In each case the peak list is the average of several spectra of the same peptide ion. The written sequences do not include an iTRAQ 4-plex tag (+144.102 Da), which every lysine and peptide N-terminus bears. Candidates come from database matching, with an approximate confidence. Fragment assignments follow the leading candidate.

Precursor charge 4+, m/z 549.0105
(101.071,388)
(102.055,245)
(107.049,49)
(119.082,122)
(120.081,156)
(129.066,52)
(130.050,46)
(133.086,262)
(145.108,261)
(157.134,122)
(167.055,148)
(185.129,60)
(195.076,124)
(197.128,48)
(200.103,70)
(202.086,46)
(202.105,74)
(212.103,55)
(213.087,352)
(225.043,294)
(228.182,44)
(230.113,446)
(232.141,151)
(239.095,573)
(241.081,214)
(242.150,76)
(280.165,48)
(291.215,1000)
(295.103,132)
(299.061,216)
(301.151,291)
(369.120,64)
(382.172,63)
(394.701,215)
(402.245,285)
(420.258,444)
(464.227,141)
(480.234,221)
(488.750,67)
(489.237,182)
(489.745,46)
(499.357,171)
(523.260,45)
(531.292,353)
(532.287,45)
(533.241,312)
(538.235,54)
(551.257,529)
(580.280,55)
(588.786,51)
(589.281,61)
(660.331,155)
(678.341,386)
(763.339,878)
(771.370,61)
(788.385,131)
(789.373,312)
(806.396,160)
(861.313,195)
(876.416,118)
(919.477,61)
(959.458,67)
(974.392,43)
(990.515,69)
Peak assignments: y1 (291.215); y2 (420.258); y4 (678.341); y5 (806.396); y6 (919.477); y7 (990.515); b1 (232.141); b6 (861.313); b7 (974.392); y2-H2O (402.245); y3-H2O (531.292); y4-H2O (660.331); y5-H2O (788.385); y5-NH3 (789.373); y5-H2O++ (394.701); b3-H3PO4 (464.227); b4-H3PO4 (551.257); b6-H3PO4 (763.339); b7-H3PO4 (876.416); int(AL-CO) (157.134); int(AL) (185.129); int(QA) (200.103); int(TQ-H2O) (212.103); int(PD) (213.087); int(TQ) (230.113); int(LQ) (242.150); int(TQA) (301.151); Imm-Q (101.071); Imm-E (102.055); whole tag (145.108); y3-H2O isotope (532.287)
Proposed sequence: SYS(ph)SPDITQALQEEEK (low); SYSS(ph)PDITQALQEEEK (low)
The peaks do not settle the modification site.
Protein: Ubiquitin carboxyl-terminal hydrolase 8 (Usp8, Q80U87) | Position in protein: 678-693

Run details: The sample comes from Mus musculus. Fragmentation used: HCD.